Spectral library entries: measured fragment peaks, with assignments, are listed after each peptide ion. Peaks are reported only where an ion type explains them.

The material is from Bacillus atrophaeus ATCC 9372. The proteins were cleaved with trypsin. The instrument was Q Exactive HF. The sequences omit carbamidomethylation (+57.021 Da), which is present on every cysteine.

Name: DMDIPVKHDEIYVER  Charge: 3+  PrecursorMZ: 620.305
136.076 10 imm. Y
169.134 19 internal-PV-CO
175.118 15 y1+
197.128 13 internal-PV
219.079 60 a2+
247.075 35 b2+
325.222 14 internal-PVK
362.101 81 b3+
403.226 6 y3+
530.755 26 y8++
566.292 16 y4+
594.801 23 y9++
679.373 10 y5+
692.863 100 y11++
749.406 10 y12++
806.915 12 y13++
808.416 15 y6+
923.441 28 y7+
1060.500 45 y8+
1188.590 10 y9+
Probability correct: 0.99

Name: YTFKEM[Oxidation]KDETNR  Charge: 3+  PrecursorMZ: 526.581
136.076 100 imm. Y
237.123 30 a2+
265.118 10 b2+
519.250 16 y4+
574.761 9 y9-H2O++
583.773 13 y9++
625.310 33 y10-CH4SO++
634.273 22 y5+
657.309 33 y10++
675.834 24 y11-CH4SO++
707.831 19 y11++
708.337 21 y11++ M+1
1038.444 11 y8+
Probability correct: 0.99